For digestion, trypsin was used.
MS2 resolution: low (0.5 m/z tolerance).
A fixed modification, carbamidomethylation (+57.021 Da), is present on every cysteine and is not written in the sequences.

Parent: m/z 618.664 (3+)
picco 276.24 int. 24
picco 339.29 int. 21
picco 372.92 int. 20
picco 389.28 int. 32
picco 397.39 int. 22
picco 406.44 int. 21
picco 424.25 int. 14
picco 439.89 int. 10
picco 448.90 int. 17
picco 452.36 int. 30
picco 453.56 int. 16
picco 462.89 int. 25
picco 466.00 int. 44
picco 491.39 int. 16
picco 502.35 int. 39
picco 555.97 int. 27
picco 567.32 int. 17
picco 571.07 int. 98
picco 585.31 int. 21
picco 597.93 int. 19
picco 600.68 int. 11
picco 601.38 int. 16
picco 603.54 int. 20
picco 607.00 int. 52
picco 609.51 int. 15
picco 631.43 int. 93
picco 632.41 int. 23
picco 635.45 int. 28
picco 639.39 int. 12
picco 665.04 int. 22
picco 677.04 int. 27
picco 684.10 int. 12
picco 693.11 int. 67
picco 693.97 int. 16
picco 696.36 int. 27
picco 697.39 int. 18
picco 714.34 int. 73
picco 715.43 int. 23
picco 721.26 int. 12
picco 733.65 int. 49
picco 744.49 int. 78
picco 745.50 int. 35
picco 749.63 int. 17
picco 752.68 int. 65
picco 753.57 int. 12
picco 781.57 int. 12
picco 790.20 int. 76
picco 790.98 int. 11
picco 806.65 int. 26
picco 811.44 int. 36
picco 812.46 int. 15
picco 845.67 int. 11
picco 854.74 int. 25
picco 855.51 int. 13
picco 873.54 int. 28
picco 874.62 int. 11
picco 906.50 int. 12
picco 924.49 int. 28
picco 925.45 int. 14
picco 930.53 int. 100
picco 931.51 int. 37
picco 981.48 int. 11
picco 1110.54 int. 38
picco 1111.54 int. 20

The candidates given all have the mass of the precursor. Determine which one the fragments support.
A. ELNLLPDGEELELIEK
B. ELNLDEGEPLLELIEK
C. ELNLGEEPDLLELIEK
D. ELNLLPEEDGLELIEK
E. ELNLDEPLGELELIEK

It is E, ELNLDEPLGELELIEK. Matching the b and y ions to the spectrum gives 12 for A, 14 for B, 10 for C, 10 for D and 20 for E.

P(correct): 0.99
Ions assigned: 276.24 [y2]; 372.92 [y6++]; 389.28 [y3]; 462.89 [b8++]; 466.00 [y8++]; 491.39 [b9++]; 502.35 [y4]; 555.97 [b10++]; 567.32 [b5-H2O]; 571.07 [y10++]; 585.31 [b5]; 603.54 [b11-H2O++]; 631.43 [y5]; 632.41 [y5 13C]; 635.45 [y11++]; 677.04 [b12++]; 693.11 [y12++]; 696.36 [b6-H2O]; 714.34 [b6]; 715.43 [b6 13C]; 733.65 [b13++]; 744.49 [y6]; 745.50 [y6 13C]; 749.63 [y13++]; 790.20 [b14++]; 806.65 [y14++]; 811.44 [b7]; 812.46 [b7 13C]; 845.67 [b15-H2O++]; 873.54 [y7]; 874.62 [y7 13C]; 906.50 [b8-H2O]; 924.49 [b8]; 925.45 [b8 13C]; 930.53 [y8]; 931.51 [y8 13C]; 981.48 [b9]; 1110.54 [b10]; 1111.54 [b10 13C]